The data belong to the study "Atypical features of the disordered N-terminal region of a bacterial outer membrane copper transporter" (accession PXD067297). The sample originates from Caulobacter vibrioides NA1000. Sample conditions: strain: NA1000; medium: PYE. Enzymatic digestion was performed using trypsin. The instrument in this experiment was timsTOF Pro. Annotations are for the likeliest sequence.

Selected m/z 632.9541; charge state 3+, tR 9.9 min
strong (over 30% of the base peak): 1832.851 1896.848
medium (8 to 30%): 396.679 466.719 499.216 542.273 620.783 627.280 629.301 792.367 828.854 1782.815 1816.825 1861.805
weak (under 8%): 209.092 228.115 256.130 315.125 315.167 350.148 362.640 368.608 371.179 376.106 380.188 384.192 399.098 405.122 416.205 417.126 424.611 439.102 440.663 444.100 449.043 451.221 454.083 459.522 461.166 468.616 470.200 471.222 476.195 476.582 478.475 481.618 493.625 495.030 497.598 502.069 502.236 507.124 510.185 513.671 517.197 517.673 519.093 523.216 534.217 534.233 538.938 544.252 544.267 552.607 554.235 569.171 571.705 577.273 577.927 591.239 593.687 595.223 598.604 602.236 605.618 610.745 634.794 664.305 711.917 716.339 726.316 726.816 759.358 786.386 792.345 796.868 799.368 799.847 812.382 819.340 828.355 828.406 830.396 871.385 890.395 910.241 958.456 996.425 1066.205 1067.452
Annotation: 542.27 = y4; 629.30 = y5; 792.37 = y6; 396.68 = y6++; 470.20 = y7++; 996.43 = y8; 1067.45 = y9; 534.23 = y9++; 1782.82 = y16; 759.36 = b7; 380.19 = b7++; 830.40 = b8; 451.22 = b9++; 958.46 = b10; 634.79 = b12++; 502.24 = y9-CH4SO++; 726.32 = y13-NH3++; 819.34 = y15-NH3++; 371.18 = b7-H2O++; 812.38 = b8-H2O; 471.22 = b10-NH3++; 544.25 = b11-H2O++; 627.28 = precursor-NH3+++; 1896.85 = precursor; 315.17 = int. KGE; 726.82 = y13-NH3++ M+1
Candidate: NKGEQTTAAGM[Oxidation]YSETHR
Match confidence: 0.99
Next best: none
Mods: oxidation on M11
Theoretical neutral mass: 1895.8432 Da
Error: -1.4 ppm
Backbone bonds with an ion: 8 of 16
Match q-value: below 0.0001
Neutral mass: 1895.840 Da
Residues whose order the peaks leave open: K2-T7, E14-R17